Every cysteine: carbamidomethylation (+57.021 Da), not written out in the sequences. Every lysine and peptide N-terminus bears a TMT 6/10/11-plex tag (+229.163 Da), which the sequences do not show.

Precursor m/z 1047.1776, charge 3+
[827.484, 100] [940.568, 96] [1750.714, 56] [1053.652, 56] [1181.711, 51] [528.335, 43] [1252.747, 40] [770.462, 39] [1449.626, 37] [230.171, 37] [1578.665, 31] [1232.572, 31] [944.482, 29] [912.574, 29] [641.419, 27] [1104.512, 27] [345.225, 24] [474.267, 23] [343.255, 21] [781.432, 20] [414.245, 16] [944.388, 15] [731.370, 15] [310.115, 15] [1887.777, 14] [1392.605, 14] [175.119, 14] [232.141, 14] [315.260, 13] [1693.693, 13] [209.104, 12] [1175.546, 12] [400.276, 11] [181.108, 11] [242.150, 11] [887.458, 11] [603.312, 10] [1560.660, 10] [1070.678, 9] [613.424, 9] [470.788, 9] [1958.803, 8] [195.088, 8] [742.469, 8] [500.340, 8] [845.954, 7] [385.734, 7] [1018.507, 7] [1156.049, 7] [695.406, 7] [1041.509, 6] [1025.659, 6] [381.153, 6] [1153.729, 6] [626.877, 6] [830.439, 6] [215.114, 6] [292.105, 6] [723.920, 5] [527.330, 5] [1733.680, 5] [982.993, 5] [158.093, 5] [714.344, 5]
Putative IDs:
1. LGQLEGLLQAHGDEGCGACGGVQEELGR | 99%
Modifications: only the fixed ones
Formula: C126[13C]4H212N39[15N]O46S2
Share of listed intensity explained: 94%
Bonds covered: 27 of 27
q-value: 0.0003
What each peak is: 175.12: y1, 232.14: y2, 345.23: y3, 474.27: y4, 603.31: y5, 731.37: y6, 830.44: y7, 887.46: y8, 944.48: y9, 1104.51: y10, 1175.55: y11, 1232.57: y12, 1392.61: y13, 1449.63: y14, 1578.67: y15, 1693.69: y16, 1750.71: y17, 1887.78: y18, 944.39: y18(2+), 1958.80: y19, 343.26: b1, 400.28: b2, 528.34: b3, 641.42: b4, 770.46: b5, 827.48: b6, 940.57: b7, 1053.65: b8, 1181.71: b9, 1252.75: b10, 695.41: b11(2+), 723.92: b12(2+), 781.43: b13(2+), 845.95: b14(2+), 982.99: b17(2+), 1018.51: b18(2+), 158.09: y1-17, 215.11: y2-17, 714.34: y6-17, 1560.66: y15-18, 1733.68: y17-17, 315.26: a1, 500.34: a3, 613.42: a4, 742.47: a5, 912.57: a7, 1025.66: a8, 1041.51: p-17(3+), 181.11: int. AH-28, 195.09: int. HG, 209.10: int. AH, 242.15: int. QL, 310.12: int. HGD, 381.15: int. AHGD, 230.17: tag ion

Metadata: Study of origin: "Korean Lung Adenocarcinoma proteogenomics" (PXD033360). Sample organism: Homo sapiens. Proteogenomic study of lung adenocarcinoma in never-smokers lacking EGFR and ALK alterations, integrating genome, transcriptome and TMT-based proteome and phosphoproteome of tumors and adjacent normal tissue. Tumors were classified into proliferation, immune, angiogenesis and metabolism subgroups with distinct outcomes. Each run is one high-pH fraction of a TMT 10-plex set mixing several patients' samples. The sample: material: lung tissue; clinical group: never-smoker lung adenocarcinoma without EGFR or ALK alteration; extract: tryptic peptides, high-pH reversed-phase fraction, global proteome; fraction: 15. The peptides result from digestion with trypsin. These are HCD spectra acquired on Q Exactive.